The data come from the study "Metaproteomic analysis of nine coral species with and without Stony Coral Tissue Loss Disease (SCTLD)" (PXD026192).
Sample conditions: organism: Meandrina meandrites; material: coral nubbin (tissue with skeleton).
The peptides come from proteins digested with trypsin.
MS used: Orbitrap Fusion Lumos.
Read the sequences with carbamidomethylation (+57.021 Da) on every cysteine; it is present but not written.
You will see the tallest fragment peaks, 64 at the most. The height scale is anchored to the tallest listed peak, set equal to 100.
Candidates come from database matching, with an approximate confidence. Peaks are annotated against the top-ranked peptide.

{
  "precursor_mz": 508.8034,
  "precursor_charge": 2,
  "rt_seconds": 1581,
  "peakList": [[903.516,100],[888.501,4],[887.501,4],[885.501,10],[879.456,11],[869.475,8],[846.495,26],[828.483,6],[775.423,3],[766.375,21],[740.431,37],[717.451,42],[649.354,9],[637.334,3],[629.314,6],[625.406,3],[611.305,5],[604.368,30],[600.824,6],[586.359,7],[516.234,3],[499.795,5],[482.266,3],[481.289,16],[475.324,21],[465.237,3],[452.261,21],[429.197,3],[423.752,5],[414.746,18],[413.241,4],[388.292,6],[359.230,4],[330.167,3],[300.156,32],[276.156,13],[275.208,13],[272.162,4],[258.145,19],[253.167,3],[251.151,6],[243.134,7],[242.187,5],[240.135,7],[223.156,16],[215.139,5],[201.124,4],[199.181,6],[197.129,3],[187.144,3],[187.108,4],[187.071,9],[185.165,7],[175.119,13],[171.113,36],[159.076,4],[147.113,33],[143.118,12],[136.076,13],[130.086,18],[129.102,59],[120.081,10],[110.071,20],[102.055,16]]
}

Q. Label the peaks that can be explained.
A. 147.11 -> y1, 275.21 -> y2, 388.29 -> y3, 475.32 -> y4, 604.37 -> y5, 717.45 -> y6, 359.23 -> y6 2+, 846.50 -> y7, 423.75 -> y7 2+, 903.52 -> y8, 452.26 -> y8 2+, 171.11 -> b2, 300.16 -> b3, 413.24 -> b4, 629.31 -> b6, 129.10 -> y1-H2O, 130.09 -> y1-NH3, 586.36 -> y5-H2O, 828.48 -> y7-H2O, 414.75 -> y7-H2O 2+, 885.50 -> y8-H2O, 611.31 -> b6-H2O, 143.12 -> a2, 272.16 -> a3, 499.80 -> prec-H2O 2+, 159.08 -> internal-GE-CO, 187.07 -> internal-GE, 201.12 -> internal-SL, 215.14 -> internal-EL-CO, 242.19 -> internal-LK, 243.13 -> internal-EL, 330.17 -> internal-LES, 429.20 -> internal-GELE, 102.06 -> imm E

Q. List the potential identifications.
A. LGELESLKK - 99%

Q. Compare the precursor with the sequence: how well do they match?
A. The calculated m/z is 508.8030, so the error is +0.9 ppm.

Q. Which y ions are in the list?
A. y1, y2, y3, y4, y5, y6, y7 and y8.

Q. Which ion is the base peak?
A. It is y8 at m/z 903.516: the last 8 residues (GELESLKK), charge 1+.